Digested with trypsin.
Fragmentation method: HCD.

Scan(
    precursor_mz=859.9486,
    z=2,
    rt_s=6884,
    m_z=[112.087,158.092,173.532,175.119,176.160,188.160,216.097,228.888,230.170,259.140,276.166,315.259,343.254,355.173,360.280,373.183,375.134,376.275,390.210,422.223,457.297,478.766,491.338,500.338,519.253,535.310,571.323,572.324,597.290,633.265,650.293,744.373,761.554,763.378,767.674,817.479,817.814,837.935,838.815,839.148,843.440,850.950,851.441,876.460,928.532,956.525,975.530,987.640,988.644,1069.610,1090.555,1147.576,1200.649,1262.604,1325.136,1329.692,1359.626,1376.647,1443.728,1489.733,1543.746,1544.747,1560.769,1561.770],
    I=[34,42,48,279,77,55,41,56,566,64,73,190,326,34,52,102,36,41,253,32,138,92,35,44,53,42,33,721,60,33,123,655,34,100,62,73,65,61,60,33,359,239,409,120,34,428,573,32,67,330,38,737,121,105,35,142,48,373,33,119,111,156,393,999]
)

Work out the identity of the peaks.
1147.576 y10; 572.324 b3; 744.373 b5; 975.530 y8; 230.170 whole tag; 956.525 b7; 851.441 p-NH3++; 1376.647 y12; 843.440 b6; 1069.610 b8; 343.254 b1; 175.119 y1; 390.210 y3; 850.950 p-H2O++; 315.259 a1; 1329.692 b10; 457.297 b2; 650.293 y5; 1200.649 b9; 876.460 y7; 1262.604 y11; 373.183 y3-NH3; 763.378 y6; 276.166 y2; 259.140 y2-NH3; 519.253 y4; 1359.626 y12-NH3; 158.092 y1-NH3; 216.097 int NT; 1090.555 y9; 375.134 int MEN; 928.532 a7; 112.087 imm(R-NH3); 633.265 y5-NH3; 1443.728 b11

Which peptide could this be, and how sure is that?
{"(+229.16)-LNDGDVLLMENTR": "99%"}

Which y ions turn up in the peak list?
y1, y2, y3, y4, y5, y6, y7, y8, y9, y10, y11 and y12.